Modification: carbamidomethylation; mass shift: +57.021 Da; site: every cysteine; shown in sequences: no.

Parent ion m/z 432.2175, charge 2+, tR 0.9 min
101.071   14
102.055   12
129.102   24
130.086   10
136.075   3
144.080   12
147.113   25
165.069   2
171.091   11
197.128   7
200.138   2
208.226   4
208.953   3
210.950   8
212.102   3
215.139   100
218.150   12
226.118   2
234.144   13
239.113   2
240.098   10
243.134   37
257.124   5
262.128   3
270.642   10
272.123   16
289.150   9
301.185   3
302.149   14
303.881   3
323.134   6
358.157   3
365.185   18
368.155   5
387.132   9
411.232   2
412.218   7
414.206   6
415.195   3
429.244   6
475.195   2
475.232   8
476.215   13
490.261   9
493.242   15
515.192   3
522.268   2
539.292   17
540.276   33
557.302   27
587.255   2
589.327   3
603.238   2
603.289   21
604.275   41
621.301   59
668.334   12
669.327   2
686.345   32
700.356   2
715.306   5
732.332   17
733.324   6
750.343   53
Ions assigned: 147.11 -> y1, 218.15 -> y2, 365.19 -> y3, 493.24 -> y4, 621.30 -> y5, 750.34 -> y6, 243.13 -> b2, 129.10 -> y1-H2O, 130.09 -> y1-NH3, 200.14 -> y2-H2O, 301.19 -> y3-CH4SO, 429.24 -> y4-CH4SO, 475.23 -> y4-H2O, 476.22 -> y4-NH3, 557.30 -> y5-CH4SO, 604.28 -> y5-NH3, 686.35 -> y6-CH4SO, 732.33 -> y6-H2O, 733.32 -> y6-NH3, 215.14 -> a2, 257.12 -> int QQ, 475.20 -> int QQM(+15.99)A, 101.07 -> Q immonium, 102.06 -> E immonium
Best candidate: LEQQM(+15.99)AK (99%)
Chemical formula: C35H62N10O13S; Theoretical neutral mass: 862.4219 Da; Intensity explained: 65%; Cleavages seen: 6 of 6; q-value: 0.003; Neutral mass: 862.420 Da; Residues the ladder does not order: none

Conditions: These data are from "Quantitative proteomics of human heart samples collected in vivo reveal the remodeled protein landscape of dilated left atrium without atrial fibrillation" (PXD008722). The sample comes from Homo sapiens. Deep label-free proteomics of cardiac biopsies taken during mitral valve surgery from patients with mitral valve regurgitation and dilated left atrium but no atrial fibrillation, comparing right atrium, left atrium and left ventricle. These runs cover only right atrial biopsies from three individuals, each pre-fractionated into 12 high-pH fractions. Sample details: material: right atrium biopsy; clinical group: mitral valve regurgitation; fraction: 9. Cleavage enzyme: trypsin. Acquired on Q Exactive with HCD.